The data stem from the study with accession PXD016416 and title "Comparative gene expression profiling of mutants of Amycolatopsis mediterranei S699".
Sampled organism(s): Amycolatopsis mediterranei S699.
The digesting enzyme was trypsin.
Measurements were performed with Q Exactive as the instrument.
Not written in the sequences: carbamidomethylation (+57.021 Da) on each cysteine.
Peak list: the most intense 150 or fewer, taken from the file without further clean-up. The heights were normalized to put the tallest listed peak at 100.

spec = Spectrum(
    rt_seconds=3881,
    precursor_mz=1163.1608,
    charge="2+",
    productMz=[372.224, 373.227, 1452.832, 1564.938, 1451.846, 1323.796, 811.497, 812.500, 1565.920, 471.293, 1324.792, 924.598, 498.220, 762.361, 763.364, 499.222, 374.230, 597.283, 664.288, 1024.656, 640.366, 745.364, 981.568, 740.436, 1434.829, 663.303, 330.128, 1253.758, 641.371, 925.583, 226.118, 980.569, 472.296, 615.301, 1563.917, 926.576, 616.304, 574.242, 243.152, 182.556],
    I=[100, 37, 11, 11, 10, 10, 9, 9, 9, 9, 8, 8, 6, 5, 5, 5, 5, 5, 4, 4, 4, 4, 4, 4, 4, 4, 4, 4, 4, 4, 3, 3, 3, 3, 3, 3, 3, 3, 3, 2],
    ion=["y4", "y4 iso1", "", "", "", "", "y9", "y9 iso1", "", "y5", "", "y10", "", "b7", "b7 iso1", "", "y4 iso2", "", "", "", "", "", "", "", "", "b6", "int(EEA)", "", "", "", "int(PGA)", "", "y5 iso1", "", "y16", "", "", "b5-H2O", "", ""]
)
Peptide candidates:
* FSVEEAVLQADLVIGAVLVPGAK	probable, 90%
Modifications: none
Molecular formula: C107H177N25O32
Bond coverage: 6 of 22
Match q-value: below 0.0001
Precursor neutral mass: 2324.307 Da